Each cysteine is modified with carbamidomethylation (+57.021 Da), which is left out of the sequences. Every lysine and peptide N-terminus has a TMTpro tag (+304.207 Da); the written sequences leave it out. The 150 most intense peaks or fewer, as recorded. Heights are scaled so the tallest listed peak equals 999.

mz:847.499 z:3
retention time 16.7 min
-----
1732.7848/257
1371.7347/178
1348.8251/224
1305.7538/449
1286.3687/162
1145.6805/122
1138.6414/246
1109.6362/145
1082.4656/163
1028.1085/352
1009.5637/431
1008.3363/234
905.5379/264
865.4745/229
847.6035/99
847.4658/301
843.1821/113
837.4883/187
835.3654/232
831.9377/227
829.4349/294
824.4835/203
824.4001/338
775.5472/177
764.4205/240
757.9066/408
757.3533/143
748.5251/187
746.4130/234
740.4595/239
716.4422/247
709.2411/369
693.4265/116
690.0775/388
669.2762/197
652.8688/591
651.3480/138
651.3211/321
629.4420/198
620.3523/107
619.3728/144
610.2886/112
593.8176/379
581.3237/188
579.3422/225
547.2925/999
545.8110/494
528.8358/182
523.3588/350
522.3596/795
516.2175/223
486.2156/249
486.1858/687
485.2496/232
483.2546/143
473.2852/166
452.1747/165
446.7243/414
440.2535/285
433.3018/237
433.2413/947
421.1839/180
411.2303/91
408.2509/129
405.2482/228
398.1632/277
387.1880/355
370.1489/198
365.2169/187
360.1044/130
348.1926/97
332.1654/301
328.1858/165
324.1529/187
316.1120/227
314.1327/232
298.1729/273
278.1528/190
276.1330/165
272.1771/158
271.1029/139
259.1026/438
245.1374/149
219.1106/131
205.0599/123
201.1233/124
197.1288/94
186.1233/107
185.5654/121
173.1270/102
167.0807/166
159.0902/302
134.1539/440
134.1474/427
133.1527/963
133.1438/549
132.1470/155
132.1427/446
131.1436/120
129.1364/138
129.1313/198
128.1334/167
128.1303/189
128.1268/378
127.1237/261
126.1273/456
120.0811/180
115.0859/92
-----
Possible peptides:
- MQSLTLDVLGTSELLLAK - 90%
Theoretical neutral mass: 2539.4792 Da
Matched intensity: 31%
Cleavages seen: 7 of 17
From protein: Arf-GAP with SH3 domain, ANK repeat and PH domain-containing protein 2 (ASAP2, O43150)
Position in protein: 473-490
Taxon: Homo sapiens
Observed mass: 2539.475 Da
Marked peaks:
b2-NH3: 547.29
reporter: 133.15
y2: 522.36
reporter: 133.14
reporter: 126.13
b9: 1305.75
reporter: 132.14
reporter: 134.15
reporter: 134.15
reporter: 128.13
y2 iso1: 523.36
reporter: 127.12
b4: 764.42
b4-H2O: 746.41
b5: 865.47
y10: 1348.83
reporter: 129.13
reporter: 128.13
y4: 748.53
reporter: 128.13
reporter: 132.15
reporter: 129.14
b3: 651.35
reporter: 131.14

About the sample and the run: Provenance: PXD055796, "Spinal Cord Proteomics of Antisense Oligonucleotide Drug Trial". This one is from Homo sapiens. Recorded for this sample: run type: fraction series; material: spinal cord tissue; extract: high-pH reversed-phase peptide fraction; fraction: 28. Proteolytic enzyme: trypsin. Recorded with HCD fragmentation (instrument: Orbitrap Astral).